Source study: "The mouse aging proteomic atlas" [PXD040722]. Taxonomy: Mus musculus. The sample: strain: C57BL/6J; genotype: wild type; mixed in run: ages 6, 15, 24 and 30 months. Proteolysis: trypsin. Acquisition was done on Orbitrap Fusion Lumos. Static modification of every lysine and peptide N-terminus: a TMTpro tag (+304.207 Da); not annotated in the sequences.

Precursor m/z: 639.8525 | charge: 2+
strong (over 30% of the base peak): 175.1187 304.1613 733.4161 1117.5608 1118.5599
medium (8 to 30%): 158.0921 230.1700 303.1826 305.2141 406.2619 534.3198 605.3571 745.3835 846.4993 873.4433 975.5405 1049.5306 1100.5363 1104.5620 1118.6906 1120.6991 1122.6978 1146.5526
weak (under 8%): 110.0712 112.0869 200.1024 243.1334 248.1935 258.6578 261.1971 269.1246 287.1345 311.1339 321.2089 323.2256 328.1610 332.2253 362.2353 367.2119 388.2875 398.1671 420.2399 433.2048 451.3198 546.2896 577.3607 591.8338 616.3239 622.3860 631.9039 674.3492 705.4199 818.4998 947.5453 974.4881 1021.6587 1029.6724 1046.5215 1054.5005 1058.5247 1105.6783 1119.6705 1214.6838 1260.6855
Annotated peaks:
m/z 112.09: immonium R-NH3
m/z 158.09: y1-NH3
m/z 175.12: y1
m/z 287.13: y2-NH3
m/z 304.16: y2
m/z 305.21: whole tag
m/z 328.16: int QAQ
m/z 406.26: b1
m/z 433.20: y3
m/z 534.32: b2
m/z 546.29: y4
m/z 577.36: a3
m/z 605.36: b3
m/z 674.35: y5
m/z 705.42: a4
m/z 733.42: b4
m/z 745.38: y6
m/z 818.50: a5
m/z 846.50: b5
m/z 873.44: y7
m/z 947.55: a6
m/z 975.54: b6
Putative peptide: TQAQLEER
Posterior probability: 0.99
Modifications: only the fixed ones | Theoretical neutral mass: 1277.6900 Da | Mass error: +0.3 ppm | Intensity explained: 40% | Bond coverage: 7 of 7 | Organism: Mus musculus | Observed mass: 1277.690 Da | Order taken from the database: none